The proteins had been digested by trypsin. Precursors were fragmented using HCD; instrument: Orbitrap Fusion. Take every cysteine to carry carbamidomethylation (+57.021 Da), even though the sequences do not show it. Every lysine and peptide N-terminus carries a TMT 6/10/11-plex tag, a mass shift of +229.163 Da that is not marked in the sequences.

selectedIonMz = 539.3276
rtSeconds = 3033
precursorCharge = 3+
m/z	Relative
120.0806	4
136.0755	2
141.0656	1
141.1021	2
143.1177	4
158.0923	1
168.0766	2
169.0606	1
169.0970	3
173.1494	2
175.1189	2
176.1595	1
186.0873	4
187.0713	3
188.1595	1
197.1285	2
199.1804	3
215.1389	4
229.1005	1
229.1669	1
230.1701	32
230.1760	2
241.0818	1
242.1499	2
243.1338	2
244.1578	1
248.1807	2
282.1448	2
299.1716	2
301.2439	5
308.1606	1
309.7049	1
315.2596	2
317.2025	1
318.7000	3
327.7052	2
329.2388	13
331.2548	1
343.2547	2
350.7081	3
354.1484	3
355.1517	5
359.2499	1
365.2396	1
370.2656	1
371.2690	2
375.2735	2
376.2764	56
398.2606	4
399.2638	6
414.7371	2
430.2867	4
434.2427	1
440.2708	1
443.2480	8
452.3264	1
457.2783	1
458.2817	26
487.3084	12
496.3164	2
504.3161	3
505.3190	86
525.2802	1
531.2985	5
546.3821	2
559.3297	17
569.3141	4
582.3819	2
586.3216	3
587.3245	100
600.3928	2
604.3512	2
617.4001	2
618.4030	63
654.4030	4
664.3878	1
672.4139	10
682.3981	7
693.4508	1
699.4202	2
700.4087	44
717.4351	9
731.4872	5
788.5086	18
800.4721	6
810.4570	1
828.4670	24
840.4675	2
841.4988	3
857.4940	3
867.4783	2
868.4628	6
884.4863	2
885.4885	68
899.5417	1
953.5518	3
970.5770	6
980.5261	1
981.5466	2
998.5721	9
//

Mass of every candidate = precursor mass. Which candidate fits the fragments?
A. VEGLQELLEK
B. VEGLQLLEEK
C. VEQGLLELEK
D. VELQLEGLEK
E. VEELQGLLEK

E
For the b and y ions, the match counts are 9 for A, 4 for B, 8 for C, 8 for D and 13 for E.

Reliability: 99%
Marked peaks: {"y1": 376.2764, "y2": 505.3190, "y3": 618.4030, "y3^2": 309.7049, "y4": 731.4872, "y5": 788.5086, "b1": 329.2388, "b2": 458.2817, "b3": 587.3245, "b4": 700.4087, "b5": 828.4670, "b6": 885.4885, "b7": 998.5721, "y1-NH3": 359.2499, "y2-H2O": 487.3084, "y2-H2O^2": 244.1578, "y3-H2O": 600.3928, "y6-NH3": 899.5417, "b2-H2O": 440.2708, "b3-H2O": 569.3141, "b4-H2O": 682.3981, "b5-H2O": 810.4570, "b6-H2O": 867.4783, "b6-NH3": 868.4628, "b7-NH3": 981.5466, "a1": 301.2439, "a2": 430.2867, "a3": 559.3297, "a4": 672.4139, "a5": 800.4721, "a6": 857.4940, "a7": 970.5770, "int(QG-CO)": 158.0923, "int(QG)": 186.0873, "int(EL-CO)": 215.1389, "int(LQ)": 242.1499, "int(EL)": 243.1338, "int(LQG)": 299.1716, "whole tag": 230.1701}